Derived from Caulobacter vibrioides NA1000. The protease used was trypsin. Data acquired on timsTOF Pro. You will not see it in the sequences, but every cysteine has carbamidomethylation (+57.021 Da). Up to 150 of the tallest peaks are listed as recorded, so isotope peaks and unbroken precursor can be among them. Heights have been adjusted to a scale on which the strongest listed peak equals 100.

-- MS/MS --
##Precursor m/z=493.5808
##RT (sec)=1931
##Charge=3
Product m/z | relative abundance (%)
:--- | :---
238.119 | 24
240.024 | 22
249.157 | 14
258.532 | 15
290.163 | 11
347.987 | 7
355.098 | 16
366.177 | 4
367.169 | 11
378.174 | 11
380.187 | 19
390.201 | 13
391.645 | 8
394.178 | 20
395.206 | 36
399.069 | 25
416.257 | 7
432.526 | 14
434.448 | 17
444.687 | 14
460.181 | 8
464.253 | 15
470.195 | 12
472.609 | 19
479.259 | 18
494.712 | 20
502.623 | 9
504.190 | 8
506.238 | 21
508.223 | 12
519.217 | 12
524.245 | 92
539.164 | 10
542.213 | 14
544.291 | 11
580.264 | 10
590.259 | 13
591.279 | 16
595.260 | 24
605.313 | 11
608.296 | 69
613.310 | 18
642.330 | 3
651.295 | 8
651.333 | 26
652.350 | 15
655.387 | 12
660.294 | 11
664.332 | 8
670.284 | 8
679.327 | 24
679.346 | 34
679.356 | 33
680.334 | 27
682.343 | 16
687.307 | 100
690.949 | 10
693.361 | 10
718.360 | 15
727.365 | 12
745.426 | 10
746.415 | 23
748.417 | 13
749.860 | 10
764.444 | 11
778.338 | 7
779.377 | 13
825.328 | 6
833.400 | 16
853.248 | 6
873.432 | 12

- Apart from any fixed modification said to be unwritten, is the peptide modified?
  No.

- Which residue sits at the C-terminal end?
  Residue: arginine (R).

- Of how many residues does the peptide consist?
  12 residues.

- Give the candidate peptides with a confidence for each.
  * VHELEAIYEYGR (99%)

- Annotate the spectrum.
  - 366.177: b3
- 378.174: y3-NH3
- 395.206: y3
- 479.259: b4
- 506.238: y4-H2O
- 524.245: y4
- 608.296: b5
- 670.284: y5-NH3
- 679.346: b6
- 687.307: y5

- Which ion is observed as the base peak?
  At m/z 687.307: y5, corresponding to the last 5 residues (YEYGR), charge 1+.